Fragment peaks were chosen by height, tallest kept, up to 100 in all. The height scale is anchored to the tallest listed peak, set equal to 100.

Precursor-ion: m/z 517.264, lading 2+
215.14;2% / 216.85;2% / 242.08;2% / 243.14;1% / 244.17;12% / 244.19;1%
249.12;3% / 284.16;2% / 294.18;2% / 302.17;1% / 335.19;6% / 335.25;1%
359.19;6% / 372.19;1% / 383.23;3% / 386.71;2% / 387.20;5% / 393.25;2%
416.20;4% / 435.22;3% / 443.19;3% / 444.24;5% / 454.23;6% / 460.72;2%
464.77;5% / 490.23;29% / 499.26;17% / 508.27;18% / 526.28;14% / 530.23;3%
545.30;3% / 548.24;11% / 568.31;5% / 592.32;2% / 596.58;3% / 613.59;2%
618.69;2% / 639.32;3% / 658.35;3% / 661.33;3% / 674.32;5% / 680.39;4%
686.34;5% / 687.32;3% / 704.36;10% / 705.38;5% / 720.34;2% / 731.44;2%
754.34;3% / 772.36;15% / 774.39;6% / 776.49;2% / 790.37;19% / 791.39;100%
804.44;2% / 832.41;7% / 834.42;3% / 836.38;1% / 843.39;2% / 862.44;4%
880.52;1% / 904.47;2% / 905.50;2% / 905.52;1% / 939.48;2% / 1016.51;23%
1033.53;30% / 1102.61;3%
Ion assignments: y2 +PK at 244.17, y3 +D at 359.19, y4 +M at 490.23, y5 +K(+86.04) at 704.36, y6 +S at 791.39, y7 +L at 904.47, b2 +EL at 243.14, b6 at 790.37, y6-18^2 at 387.20, b4-18 at 526.28, b6-18 at 772.36, a2 at 215.14, a3 at 302.17, precursor-18^2 at 508.27, precursor at 1033.53, int(SK(+86.04)MD) at 548.24
Peptide matches:
1. ELSK(+86.04)MDPK, 0.90
Molecular formula: C44H76N10O16S; Calculated monoisotopic mass: 1032.5161 Da; Intensity explained: 59%; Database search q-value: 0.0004; From protein: Glyoxalase domain-containing protein 4 (Glod4, Q9CPV4); Protein positions: 263-270; Precursor neutral mass: 1032.513 Da

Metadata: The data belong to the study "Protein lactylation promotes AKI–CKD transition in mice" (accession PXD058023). Sampled organism(s): Mus musculus. Recorded for this sample: material: kidney. For digestion, trypsin was used. Acquisition instrument: timsTOF Pro. Charge deconvolution was applied to those fragments whose charge was readable.